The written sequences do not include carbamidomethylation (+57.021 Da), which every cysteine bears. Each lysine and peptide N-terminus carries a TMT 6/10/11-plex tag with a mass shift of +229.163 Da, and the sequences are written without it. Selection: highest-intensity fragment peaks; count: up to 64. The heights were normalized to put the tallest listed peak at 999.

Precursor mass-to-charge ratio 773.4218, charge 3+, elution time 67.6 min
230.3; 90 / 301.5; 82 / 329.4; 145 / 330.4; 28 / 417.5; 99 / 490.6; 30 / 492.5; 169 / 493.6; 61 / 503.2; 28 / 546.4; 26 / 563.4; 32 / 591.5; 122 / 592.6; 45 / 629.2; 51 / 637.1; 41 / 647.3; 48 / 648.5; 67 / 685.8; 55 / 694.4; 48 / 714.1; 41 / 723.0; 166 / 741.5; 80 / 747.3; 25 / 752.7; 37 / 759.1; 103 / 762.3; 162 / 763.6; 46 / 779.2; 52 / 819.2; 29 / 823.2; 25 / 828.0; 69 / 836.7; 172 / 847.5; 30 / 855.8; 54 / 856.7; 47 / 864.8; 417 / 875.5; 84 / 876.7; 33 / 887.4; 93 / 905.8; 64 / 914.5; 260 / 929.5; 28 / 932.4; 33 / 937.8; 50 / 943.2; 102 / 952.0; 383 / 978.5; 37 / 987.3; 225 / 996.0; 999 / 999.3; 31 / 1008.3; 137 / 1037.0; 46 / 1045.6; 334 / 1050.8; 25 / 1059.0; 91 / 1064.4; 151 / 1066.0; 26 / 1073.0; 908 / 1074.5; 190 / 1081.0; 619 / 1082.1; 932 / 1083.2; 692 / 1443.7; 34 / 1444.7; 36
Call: VYVGNLGNNGN[Ammonia-loss]KTELER (very weak); else VYVGNLGNN[Ammonia-loss]GNKTELER (very weak); else VYVGNLGN[Ammonia-loss]NGNKTELER (very weak)
The doubt is over which residue is modified.
Neutral mass: 2317.244 Da
Matched peaks, assuming the first: 301.5 -> a1, 329.4 -> b1, 417.5 -> y3, 492.5 -> b2, 493.6 -> b2 isotope, 546.4 -> y4, 563.4 -> a3, 591.5 -> b3, 592.6 -> b3 isotope, 637.1 -> y9^2, 648.5 -> b4, 779.2 -> y12^2, 836.7 -> b12^2, 855.8 -> y14-18^2, 864.8 -> y14^2, 875.5 -> b6, 876.7 -> b6 isotope, 887.4 -> b13^2, 952.0 -> b14^2, 996.0 -> y16^2, 999.3 -> b15-18^2, 1008.3 -> b15^2, 1073.0 -> b16^2

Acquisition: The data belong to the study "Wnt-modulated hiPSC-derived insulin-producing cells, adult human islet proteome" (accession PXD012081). Taxon: Homo sapiens. Sample conditions: run type: fraction series; material: hiPSC-derived pancreatic endocrine cells and adult pancreatic islets (mixed in TMT pool); extract: basic pH reversed-phase peptide fraction. Digestion protease: trypsin. MS/MS on Orbitrap Fusion, fragmentation by CID. Fragment masses are of low resolution, good to about 0.5 m/z.